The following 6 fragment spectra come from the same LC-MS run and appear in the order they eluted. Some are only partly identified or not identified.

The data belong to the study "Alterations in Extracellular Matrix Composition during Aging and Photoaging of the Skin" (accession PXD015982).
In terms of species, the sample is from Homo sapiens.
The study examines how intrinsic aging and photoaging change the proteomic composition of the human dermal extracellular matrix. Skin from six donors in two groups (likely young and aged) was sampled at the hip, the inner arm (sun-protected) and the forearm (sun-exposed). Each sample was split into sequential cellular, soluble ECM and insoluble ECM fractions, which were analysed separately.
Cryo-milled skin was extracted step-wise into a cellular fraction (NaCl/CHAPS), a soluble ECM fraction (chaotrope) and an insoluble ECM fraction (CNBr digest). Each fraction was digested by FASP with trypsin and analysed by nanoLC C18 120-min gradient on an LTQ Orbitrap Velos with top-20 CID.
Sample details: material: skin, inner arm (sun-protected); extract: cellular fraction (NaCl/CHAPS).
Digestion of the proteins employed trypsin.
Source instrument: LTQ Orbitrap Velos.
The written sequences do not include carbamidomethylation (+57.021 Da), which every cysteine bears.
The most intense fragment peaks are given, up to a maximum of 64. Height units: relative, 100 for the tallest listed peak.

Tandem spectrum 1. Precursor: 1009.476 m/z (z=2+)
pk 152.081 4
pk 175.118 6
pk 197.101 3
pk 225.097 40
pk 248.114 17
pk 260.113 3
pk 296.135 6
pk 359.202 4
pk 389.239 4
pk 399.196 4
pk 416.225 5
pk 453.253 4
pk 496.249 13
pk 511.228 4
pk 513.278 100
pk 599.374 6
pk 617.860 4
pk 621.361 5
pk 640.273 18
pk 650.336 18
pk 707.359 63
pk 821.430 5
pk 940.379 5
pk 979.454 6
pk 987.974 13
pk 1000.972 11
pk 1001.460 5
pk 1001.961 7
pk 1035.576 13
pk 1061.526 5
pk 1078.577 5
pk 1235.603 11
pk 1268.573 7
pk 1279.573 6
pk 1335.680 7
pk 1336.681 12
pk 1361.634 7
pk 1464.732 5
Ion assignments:
y1 +R 175.118
y3 +PS 359.202
y4 +G 416.225
y5 +P 513.278
y6 +H 650.336
y7 +G 707.359
b2 +HS 225.097
b3 +A 296.135
b5 +SQ 511.228
b6 +E 640.273
y4-NH3 399.196
y5-NH3 496.249
y13-NH3 1361.634
a2 197.101
precursor-NH3(2+) 1000.972
Candidate peptides:
- HSASQEGQ(+0.98)DTIRGHPGPSR	0.50
- HSASQEGQDTIRGHPGPSR via the M+1 peak	0.35
The 1 Da shift has two readings: isotope or deamidation.
Organism: Homo sapiens

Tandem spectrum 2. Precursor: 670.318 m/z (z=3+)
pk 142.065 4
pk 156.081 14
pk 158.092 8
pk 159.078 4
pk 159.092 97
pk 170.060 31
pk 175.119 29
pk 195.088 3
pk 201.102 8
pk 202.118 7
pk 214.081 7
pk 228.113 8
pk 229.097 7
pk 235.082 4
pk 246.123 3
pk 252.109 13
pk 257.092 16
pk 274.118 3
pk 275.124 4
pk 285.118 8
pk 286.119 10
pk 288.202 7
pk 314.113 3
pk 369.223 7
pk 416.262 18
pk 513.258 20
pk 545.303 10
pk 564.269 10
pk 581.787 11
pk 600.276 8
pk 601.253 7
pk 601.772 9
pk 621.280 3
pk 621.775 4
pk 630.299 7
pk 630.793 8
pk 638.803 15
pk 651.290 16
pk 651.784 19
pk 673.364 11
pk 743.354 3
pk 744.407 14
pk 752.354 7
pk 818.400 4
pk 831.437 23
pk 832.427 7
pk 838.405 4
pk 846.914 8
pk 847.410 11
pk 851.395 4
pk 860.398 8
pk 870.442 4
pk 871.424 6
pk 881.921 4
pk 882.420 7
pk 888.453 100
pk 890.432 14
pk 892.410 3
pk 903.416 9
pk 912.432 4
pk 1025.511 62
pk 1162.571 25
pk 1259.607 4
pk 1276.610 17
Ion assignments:
y1 +R 175.119
y2 +L 288.202
y3 +Q 416.262
y4 +E 545.303
y5 +Q 673.364
y6 +A 744.407
y7 +S 831.437
y8 +G 888.453
y9 +H 1025.511
y9(2+) 513.258
y10 +H 1162.571
y10(2+) 581.787
b2 +WS 274.118
y1-NH3 158.092
y8-H2O 870.442
y8-NH3 871.424
y11-H2O(2+) 630.299
y11-NH3(2+) 630.793
y13-NH3(2+) 752.354
y17-NH3(2+) 903.416
a2 246.123
int SA 159.078
int HG 195.088
int HH 275.124
W immonium 159.092
Candidate peptides:
- WSGSASRN(+0.98)HHGSAQEQLR	0.80
- WSGSASRNHHGSAQEQLR via the M+1 peak	0.10
The 1 Da shift has two readings: isotope or deamidation.
Organism: Homo sapiens

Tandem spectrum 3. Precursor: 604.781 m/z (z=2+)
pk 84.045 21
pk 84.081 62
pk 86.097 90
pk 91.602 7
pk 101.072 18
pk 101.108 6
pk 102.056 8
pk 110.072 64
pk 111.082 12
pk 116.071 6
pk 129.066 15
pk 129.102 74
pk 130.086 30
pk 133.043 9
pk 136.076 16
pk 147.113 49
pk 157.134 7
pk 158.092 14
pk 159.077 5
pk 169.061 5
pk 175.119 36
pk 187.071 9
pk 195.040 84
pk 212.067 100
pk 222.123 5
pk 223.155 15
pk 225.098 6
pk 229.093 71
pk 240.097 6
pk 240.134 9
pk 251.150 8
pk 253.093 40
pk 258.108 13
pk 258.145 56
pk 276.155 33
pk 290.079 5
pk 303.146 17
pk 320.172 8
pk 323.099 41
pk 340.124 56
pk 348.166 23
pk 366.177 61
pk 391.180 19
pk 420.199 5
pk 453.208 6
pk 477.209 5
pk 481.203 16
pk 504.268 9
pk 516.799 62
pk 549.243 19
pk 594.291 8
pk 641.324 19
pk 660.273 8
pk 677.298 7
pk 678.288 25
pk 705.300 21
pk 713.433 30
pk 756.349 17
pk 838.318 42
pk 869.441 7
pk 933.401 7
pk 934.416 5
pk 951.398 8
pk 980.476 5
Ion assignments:
y1 +K 147.113
y2 +E 276.155
y3 +D 391.180
y4 +I 504.268
y5 +H 641.324
y6 +D 756.349
y7 +I 869.441
b2 +N(-17.03)N 212.067
b3 +Q 340.124
b4 +I 453.208
b6 +DH 705.300
b8 +ID 933.401
y1-H2O 129.102
y1-NH3 130.086
y2-H2O 258.145
y8-NH3 980.476
b2-NH3 195.040
b3-NH3 323.099
a6 677.298
int HI-CO 223.155
int DH-CO 225.098
int HI 251.150
int DH 253.093
int IDH 366.177
int DHID 481.203
E-H2O immonium 84.045
K-NH3 immonium 84.081
L/I immonium 86.097
Q immonium 101.072
K immonium 101.108
E immonium 102.056
H immonium 110.072
Candidate peptides:
- N(-17.03)NQIDHIDEK	0.30
- NN(-17.03)QIDHIDEK	0.30
- NNQ(-17.03)IDHIDEK	0.15
The fragments leave the site open.

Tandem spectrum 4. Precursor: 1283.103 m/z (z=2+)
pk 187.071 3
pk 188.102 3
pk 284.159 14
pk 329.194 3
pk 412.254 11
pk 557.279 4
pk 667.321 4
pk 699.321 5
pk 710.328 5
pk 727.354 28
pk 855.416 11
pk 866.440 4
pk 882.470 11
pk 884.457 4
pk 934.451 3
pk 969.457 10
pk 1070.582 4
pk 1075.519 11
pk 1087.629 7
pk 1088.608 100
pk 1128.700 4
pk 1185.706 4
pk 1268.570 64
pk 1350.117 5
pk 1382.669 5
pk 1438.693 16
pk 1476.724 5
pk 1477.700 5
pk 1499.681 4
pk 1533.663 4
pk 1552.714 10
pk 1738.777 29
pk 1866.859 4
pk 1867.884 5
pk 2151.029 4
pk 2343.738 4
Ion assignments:
y3 +GPR 329.194
y5 +PM 557.279
y7 +P(+15.99)G 727.354
y9 +GA 855.416
y10 +N 969.457
y13 +P(+15.99)GE 1268.570
y15 +GL 1438.693
y16 +N 1552.714
y18 +GE 1738.777
y19 +K 1866.859
y22(2+) +P(+15.99)GL 1075.519
b2 +GE 187.071
b8 699.321
b10 +KG 884.457
y7-NH3 710.328
b10-H2O 866.440
int P(+15.99)GL 284.159
int P(+15.99)GLK 412.254
Candidate peptides:
- GETGAP(+15.99)GLKGENGLP(+15.99)GENGAP(+15.99)GPMGPR	0.70

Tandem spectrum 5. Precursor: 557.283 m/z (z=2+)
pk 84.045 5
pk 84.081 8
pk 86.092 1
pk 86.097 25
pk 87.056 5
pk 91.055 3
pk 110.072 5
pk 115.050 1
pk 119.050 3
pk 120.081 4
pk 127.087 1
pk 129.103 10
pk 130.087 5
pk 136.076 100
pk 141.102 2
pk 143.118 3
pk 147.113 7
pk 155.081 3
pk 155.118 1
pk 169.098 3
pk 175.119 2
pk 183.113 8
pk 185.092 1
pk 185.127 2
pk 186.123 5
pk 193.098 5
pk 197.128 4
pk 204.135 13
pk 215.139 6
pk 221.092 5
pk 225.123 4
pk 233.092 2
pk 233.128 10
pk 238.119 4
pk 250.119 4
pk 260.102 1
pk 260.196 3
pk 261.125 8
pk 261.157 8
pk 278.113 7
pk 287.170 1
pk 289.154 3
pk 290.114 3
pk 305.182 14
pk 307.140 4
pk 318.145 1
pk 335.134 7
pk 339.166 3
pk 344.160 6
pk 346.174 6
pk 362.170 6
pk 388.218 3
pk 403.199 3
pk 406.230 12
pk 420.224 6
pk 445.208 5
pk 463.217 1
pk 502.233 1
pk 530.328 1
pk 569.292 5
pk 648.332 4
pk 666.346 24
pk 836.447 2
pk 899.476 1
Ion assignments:
y1 +K 147.113
y2 +G 204.135
y3 +T 305.182
y4 +T 406.230
y5 +Y 569.292
y6 +P 666.346
y8 +GL 836.447
b2 +GG 115.050
b3 +Y 278.113
b4 +G 335.134
y1-H2O 129.103
y1-NH3 130.087
y2-H2O 186.123
y3-H2O 287.170
y4-H2O 388.218
y6-H2O 648.332
b3-H2O 260.102
a2 87.056
a3 250.119
a4 307.140
int GY-CO 193.098
int GY 221.092
int PY-CO 233.128
int PY 261.125
int PYT-H2O 344.160
int PYT 362.170
int PYTT 463.217
K-NH3 immonium 84.081
L/I immonium 86.097
Y immonium 136.076
Candidate peptides:
- GGYGLPYTTGK	0.99
Calculated monoisotopic mass: 1112.5502 Da
Backbone bonds with an ion: 9 of 10
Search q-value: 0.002
Organism: Homo sapiens
Specificity: one end was not made by the enzyme

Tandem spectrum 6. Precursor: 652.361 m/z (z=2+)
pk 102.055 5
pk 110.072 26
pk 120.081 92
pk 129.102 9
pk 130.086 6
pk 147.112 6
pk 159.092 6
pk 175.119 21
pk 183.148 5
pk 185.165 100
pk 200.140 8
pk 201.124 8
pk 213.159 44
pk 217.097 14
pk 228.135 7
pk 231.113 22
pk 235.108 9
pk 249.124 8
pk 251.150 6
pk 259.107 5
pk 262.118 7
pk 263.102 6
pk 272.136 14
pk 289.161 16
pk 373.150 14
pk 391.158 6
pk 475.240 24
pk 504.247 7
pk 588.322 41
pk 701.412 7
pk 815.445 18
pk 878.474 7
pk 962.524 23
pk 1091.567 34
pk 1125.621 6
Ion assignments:
y1 +R 175.119
y2 +N 289.161
y3 +W 475.240
y4 +L 588.322
y5 +I 701.412
y6 +N 815.445
y7 +F 962.524
y8 +E 1091.567
b2 +LV 213.159
y2-NH3 272.136
a2 185.165
int NI-CO 200.140
int NI 228.135
int FN 262.118
int EFN-H2O 373.150
int EFN 391.158
int EFNI 504.247
E immonium 102.055
F immonium 120.081
W immonium 159.092
Candidate peptides:
- LVEFNILWNR	0.99
Calculated monoisotopic mass: 1302.7085 Da
Backbone bonds with an ion: 8 of 9
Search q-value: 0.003
Organism: Homo sapiens
Specificity: one end was not made by the enzyme